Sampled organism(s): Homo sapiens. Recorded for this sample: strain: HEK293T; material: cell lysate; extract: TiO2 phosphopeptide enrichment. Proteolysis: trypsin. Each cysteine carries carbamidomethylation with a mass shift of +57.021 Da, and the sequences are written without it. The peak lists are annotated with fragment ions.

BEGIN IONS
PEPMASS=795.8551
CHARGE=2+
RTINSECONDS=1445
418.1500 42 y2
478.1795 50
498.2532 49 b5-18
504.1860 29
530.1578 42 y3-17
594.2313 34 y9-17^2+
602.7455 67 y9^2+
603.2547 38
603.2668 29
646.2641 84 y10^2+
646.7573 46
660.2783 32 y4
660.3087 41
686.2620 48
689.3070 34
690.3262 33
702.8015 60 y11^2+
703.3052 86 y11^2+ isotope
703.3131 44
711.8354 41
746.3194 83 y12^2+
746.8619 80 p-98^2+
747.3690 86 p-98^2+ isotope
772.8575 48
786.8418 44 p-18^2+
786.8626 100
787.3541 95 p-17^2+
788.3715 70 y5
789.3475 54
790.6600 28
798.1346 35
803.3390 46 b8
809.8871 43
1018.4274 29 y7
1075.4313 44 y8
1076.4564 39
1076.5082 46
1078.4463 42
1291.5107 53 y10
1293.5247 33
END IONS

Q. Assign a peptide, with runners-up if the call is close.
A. VSISEGDDKIEY[Phospho]R
ID confidence: high, 99%

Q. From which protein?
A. rRNA 2'-O-methyltransferase fibrillarin (FBL, P22087), residues 123 to 135.

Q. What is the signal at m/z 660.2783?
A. The signal at m/z 660.2783 is annotated y4: the last 4 residues (IEYR), charge 1+.

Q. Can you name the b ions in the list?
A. b8.

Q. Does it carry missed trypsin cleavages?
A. Yes: after K9 (1 in all).